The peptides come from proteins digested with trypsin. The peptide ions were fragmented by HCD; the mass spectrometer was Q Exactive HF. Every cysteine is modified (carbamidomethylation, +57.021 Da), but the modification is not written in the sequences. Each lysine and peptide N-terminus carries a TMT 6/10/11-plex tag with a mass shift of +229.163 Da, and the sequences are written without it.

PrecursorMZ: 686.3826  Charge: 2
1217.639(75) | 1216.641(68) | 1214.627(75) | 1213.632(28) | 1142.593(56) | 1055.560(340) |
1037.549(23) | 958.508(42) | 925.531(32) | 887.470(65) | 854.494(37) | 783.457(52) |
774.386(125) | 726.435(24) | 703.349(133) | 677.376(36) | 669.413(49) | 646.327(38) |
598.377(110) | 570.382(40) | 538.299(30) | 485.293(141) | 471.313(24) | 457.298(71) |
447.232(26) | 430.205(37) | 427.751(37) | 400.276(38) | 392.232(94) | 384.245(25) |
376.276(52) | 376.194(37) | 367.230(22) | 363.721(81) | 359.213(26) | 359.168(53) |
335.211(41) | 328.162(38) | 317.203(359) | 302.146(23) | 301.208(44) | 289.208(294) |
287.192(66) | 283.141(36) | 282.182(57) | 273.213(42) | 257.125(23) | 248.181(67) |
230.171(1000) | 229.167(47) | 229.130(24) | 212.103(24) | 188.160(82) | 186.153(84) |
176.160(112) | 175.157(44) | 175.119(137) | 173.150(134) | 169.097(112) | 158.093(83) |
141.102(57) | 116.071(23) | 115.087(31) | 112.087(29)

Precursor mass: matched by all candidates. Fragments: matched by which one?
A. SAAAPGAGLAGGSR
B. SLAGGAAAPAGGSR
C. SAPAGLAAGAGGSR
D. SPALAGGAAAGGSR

D.

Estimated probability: 0.99
Peak assignments:
mz,ion
230.171,cleaved tag
317.203,b1
1055.560,y13
289.208,a1
485.293,b3
175.119,y1
703.349,y9
774.386,y10
169.097,int. PA
598.377,b4
158.093,y1-17
457.298,a3
887.470,y11
141.102,int. PA-28
282.182,int. PAL
359.168,y4-17
783.457,b7
669.413,b5
958.508,y12
570.382,a4
646.327,y8
854.494,b8
430.205,y5-17
376.194,y4
677.376,prec-18(2+)
925.531,b9
112.087,R-17 immonium
447.232,y5
726.435,b6
257.125,int. AGGA
1037.549,y13-18
302.146,y3-17